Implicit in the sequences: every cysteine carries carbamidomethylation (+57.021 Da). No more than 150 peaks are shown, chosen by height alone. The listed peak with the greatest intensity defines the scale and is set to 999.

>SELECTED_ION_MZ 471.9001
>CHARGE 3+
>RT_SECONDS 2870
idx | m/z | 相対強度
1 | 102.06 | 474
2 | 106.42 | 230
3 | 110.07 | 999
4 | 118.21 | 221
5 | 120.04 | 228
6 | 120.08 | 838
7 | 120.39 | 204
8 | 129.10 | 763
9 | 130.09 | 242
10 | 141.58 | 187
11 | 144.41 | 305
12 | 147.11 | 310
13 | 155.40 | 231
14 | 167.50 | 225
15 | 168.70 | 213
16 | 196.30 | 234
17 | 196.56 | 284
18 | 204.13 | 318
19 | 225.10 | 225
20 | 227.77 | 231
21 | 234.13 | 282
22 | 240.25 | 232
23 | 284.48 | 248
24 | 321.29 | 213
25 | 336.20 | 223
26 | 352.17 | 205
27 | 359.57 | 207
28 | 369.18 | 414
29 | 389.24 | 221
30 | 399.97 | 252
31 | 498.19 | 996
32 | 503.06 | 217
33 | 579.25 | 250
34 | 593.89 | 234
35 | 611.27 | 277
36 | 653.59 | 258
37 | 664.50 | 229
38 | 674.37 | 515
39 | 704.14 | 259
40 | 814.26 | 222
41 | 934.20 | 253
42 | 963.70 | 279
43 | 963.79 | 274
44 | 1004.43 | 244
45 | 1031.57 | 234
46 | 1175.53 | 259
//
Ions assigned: 102.06 Imm-E, 110.07 Imm-H, 129.10 y1-H2O, 130.09 y1-NH3, 147.11 y1, 225.10 b2, 389.24 y3, 498.19 b5, 611.27 b6, 674.37 y6
Candidate: HSDTGLEADVLEK
Match confidence: 0.99
Other possibilities: none
Modifications: none | Calculated monoisotopic mass: 1412.6783 Da | Precursor error: +0.1 ppm | Bonds covered: 6 of 12 | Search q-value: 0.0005 | Stretches of unproven order: H1-S2, D3-G5, A8-V10, L11-E12

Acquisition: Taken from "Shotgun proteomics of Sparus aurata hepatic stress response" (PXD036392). The sample derives from Sparus aurata. Conditions of this sample: material: liver; trial: overcrowding; time: 54 days. The proteins were cleaved with trypsin. MS used: Q Exactive.